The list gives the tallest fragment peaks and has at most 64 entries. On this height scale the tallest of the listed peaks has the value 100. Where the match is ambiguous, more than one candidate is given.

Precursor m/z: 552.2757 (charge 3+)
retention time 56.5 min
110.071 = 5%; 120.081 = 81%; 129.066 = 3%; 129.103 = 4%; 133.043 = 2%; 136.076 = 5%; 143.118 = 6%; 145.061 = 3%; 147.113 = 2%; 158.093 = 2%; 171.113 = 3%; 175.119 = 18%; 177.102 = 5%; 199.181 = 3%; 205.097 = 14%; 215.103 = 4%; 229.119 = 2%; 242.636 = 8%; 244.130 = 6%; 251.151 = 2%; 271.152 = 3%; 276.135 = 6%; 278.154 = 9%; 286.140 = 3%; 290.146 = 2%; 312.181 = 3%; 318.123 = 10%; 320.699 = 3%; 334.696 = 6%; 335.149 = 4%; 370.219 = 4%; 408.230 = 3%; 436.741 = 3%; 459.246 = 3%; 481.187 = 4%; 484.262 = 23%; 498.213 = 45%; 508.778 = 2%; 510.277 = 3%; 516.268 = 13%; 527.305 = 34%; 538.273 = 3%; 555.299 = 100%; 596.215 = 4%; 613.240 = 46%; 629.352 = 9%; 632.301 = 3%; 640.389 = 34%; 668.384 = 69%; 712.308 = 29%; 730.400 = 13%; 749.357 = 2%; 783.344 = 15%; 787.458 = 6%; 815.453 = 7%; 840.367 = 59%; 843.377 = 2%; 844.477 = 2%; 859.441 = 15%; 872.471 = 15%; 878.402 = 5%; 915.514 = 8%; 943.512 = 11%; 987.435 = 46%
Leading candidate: RNVNAIFGAVDYC(cam)R (prob. 99%)
Modified residues: carbamidomethylation on C13
Molecular formula: C71H111N23O21S
Intensity explained: 88%
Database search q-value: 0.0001
Taxon: Dehalobacter restrictus
Residues whose order the peaks leave open: R1-N2
Fragment annotation: 175.119 y1 | 335.149 y2 | 498.213 y3 | 613.240 y4 | 712.308 y5 | 783.344 y6 | 840.367 y7 | 987.435 y8 | 271.152 b2 | 370.219 b3 | 484.262 b4 | 242.636 b4^2+ | 555.299 b5 | 278.154 b5^2+ | 668.384 b6 | 334.696 b6^2+ | 815.453 b7 | 408.230 b7^2+ | 872.471 b8 | 436.741 b8^2+ | 943.512 b9 | 158.093 y1-NH3 | 318.123 y2-NH3 | 481.187 y3-NH3 | 596.215 y4-NH3 | 177.102 b3-NH3^2+ | 538.273 b5-NH3 | 527.305 a5 | 640.389 a6 | 787.458 a7 | 844.477 a8 | 915.514 a9 | 129.066 int GA | 143.118 int AV-CO | 171.113 int AV | 205.097 int FG | 215.103 int VD | 276.135 int FGA | 286.140 int AVD | 120.081 imm F | 133.043 imm C(cam) | 136.076 imm Y

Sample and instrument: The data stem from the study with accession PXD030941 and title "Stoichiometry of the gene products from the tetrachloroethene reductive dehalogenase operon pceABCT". Material from Dehalobacter restrictus was analysed. Digestion: trypsin. Data were collected with HCD fragmentation on Orbitrap Exploris 480.